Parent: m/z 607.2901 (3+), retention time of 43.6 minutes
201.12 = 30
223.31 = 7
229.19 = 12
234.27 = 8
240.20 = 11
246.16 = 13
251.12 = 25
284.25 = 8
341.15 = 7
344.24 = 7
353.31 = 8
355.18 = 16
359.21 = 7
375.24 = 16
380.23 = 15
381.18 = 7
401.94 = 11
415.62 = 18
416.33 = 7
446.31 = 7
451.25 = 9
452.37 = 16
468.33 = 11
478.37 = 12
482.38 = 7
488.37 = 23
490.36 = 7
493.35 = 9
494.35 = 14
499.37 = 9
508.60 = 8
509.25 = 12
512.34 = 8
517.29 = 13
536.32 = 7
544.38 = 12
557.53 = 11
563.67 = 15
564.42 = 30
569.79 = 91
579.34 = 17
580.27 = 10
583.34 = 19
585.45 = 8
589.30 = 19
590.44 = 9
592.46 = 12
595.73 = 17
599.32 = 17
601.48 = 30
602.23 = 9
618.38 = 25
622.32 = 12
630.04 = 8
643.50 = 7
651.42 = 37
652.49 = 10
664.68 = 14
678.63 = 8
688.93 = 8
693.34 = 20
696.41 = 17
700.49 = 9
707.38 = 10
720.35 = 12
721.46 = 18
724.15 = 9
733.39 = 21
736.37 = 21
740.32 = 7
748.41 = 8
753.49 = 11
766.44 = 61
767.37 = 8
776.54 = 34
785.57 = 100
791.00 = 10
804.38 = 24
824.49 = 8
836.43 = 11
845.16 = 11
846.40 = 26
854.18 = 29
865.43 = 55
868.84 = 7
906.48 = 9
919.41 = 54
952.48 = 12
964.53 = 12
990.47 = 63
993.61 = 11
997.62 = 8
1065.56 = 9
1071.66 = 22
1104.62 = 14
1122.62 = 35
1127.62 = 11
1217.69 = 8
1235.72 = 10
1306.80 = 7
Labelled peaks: 246.16 y2, 251.12 b2, 375.24 y3, 380.23 b3, 446.31 y4, 451.25 b8^2+ or y9-18^2+, 493.35 b4, 517.29 y5, 544.38 b10^2+, 564.42 y11^2+, 569.79 y16^3+, 601.48 parent-18^3+, 618.38 y6, 622.32 b5, 643.50 b12-18^2+, 693.34 b6, 733.39 y7, 776.54 y15-18^2+, 785.57 y15^2+, 804.38 y8, 854.18 y16^2+, 919.41 y9, 990.47 y10, 1127.62 y11
Sequences that fit:
* LHELEAHADADTAAEAR | 99%
Modified residues: none; Molecular formula: C75H118N24O29; Theoretical neutral mass: 1818.8497 Da; Precursor mass error: -0.6 ppm; Cleavages seen: 15 of 16; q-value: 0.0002; Neutral mass: 1818.848 Da; Residues whose order the peaks leave open: A16-R17

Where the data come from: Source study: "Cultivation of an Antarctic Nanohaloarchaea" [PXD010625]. Protease used: trypsin. The instrument used was Orbitrap Fusion Lumos. Fragment tolerance: 0.5 m/z.